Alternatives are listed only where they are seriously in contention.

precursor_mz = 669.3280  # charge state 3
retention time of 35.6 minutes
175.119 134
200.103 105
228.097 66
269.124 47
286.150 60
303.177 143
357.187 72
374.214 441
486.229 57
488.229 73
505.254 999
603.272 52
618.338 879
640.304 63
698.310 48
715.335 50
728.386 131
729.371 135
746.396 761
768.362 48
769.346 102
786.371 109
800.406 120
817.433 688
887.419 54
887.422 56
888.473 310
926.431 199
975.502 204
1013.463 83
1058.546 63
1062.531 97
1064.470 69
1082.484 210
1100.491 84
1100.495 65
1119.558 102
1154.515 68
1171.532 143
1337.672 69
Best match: LSNGNTAGATGSSAAQIMAQR 0.99
Modified residues: none
Mass error: -1.3 ppm
Explained intensity: 87%
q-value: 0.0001
Peak annotations:
y1	175.119
y2	303.177
y3	374.214
y4	505.254
y5	618.338
y6	746.396
y7	817.433
y8	888.473
y9	975.502
y10	1062.531
y11	1119.558
b5	486.229
b8	715.335
b9	786.371
b10	887.422
y2-NH3	286.150
y3-NH3	357.187
y4-NH3	488.229
y6-NH3	729.371
y7-NH3	800.406
b7-H2O	640.304
b8-NH3	698.310
b9-H2O	768.362
b9-NH3	769.346
b11-H2O	926.431
b12-H2O	1013.463
b13-H2O	1100.495
b14-H2O	1171.532
internal AQ	200.103

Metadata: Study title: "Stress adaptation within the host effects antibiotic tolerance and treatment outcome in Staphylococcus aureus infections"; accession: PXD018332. Organism: Staphylococcus aureus. Sample conditions: extract: insoluble protein fraction, trypsin digest. Cleaved with trypsin. Instrument: Q Exactive.